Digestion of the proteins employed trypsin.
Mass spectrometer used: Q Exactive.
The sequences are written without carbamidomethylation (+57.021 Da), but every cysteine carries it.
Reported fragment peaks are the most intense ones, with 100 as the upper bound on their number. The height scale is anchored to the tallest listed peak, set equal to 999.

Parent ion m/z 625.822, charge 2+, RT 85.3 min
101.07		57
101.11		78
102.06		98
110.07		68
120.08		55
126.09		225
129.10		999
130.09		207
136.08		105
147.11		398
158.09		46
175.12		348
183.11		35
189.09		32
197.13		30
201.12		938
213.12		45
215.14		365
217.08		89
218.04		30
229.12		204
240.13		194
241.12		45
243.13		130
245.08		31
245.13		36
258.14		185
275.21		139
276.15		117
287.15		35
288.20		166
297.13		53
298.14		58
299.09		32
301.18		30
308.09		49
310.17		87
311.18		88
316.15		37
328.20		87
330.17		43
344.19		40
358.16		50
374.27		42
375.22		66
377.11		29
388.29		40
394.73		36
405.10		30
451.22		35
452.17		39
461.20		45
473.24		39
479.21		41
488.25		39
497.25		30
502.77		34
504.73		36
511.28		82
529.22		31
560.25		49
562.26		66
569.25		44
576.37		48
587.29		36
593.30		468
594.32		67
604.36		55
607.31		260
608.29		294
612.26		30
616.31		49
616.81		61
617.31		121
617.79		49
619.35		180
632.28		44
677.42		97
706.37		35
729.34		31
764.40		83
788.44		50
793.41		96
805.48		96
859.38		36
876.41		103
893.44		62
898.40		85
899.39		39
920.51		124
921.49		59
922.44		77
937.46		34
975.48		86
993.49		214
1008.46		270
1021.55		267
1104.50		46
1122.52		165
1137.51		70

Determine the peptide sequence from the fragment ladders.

Precursor m/z 625.822 at 2+ works out to 1249.629 Da neutral mass.

y series read C-terminus first; origin at water plus a proton (19.018):
y1 147.11: +128.09 = K
y2 276.15: +129.04 = E
y3 375.22: +99.07 = V
y5 619.35: +244.13 = a gap consistent with F + P, or L/I + M
y6 706.37: +87.02 = S
y7 793.41: +87.04 = S
y8 922.44: +129.03 = E
y9 993.49: +71.05 = A
y10 1122.52: +129.03 = E
From: last y ion; to: whole peptide (MH+); difference: 128.12 = K

b series, read from the N-terminus, beginning at a proton (1.007):
b2 258.14: +257.13 = a gap consistent with A + W, or E + K, or R + T
b? 632.28: +374.14 = an open gap
b? 729.34: +97.06 = P
b? 876.41: +147.07 = F
b? 975.48: +99.07 = V
b? 1104.50: +129.02 = E
From the last b ion to the whole peptide (MH+, less water): 128.13 = K

Peptide matched to the spectrum: KEAESSPFVEK, computed mass 1249.619 Da.

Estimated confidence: 90%
Labelled peaks:
101.11 → a(1)
102.06 → Imm-E
120.08 → Imm-F
129.10 → y(1)-H2O
130.09 → y(1)-NH3
147.11 → y(1)
240.13 → b(2)-H2O
241.12 → b(2)-NH3
258.14 → b(2)
276.15 → y(2)
301.18 → a(3)
310.17 → y(5)²⁺
311.18 → b(3)-H2O
344.19 → int. PFV
375.22 → y(3)
473.24 → int. PFVE
488.25 → b(9)²⁺
497.25 → y(9)²⁺
616.81 → prec-H2O²⁺
617.31 → prec-NH3²⁺
619.35 → y(5)
632.28 → b(6)
706.37 → y(6)
729.34 → b(7)
793.41 → y(7)
859.38 → b(8)-NH3
876.41 → b(8)
922.44 → y(8)
975.48 → b(9)
993.49 → y(9)
1104.50 → b(10)
1122.52 → y(10)
Likely co-fragmented peptide: DITDQTTTVKK, 2+, precursor 625.34. Ions: b(2) 229.12, y(2) 275.21, b(3) 330.17, y(3) 374.27, y(5) 576.37, y(6) 677.42, y(7) 805.48, y(8) 920.51, y(9) 1021.55